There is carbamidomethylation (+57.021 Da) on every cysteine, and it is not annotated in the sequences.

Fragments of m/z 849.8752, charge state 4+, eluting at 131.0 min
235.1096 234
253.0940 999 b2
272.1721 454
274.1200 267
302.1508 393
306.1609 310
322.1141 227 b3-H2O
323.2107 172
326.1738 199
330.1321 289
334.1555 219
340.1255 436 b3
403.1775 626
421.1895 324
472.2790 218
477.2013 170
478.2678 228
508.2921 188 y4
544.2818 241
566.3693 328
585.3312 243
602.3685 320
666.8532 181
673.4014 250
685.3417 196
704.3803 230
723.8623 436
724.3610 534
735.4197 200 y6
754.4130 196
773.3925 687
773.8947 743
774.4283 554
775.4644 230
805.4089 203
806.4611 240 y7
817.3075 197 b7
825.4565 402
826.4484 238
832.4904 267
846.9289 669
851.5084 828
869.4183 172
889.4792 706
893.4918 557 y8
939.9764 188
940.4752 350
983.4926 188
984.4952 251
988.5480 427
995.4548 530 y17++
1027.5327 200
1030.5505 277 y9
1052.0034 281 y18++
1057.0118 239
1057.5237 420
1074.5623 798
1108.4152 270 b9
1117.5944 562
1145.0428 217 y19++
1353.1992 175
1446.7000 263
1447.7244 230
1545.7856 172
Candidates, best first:
  DHSPCYGYQWLSEEHQDAYHSANLVFSR [very likely, 90%]
Molecular formula: C150H206N42O48S
Matched intensity: 21%
Backbone bonds with an ion: 11 of 27
From protein: Alpha-2-macroglobulin (A2M, Q7SIH1)
Species: Bos taurus
Measured neutral mass: 3395.472 Da

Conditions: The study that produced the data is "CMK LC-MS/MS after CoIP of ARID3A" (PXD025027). Taxonomy: Homo sapiens. Sample conditions: strain: CMK; health: myeloid leukemia of Down syndrome (cell line); extract: anti-ARID3A pull-down. Enzyme: trypsin. Run on Q Exactive HF, fragmented with HCD.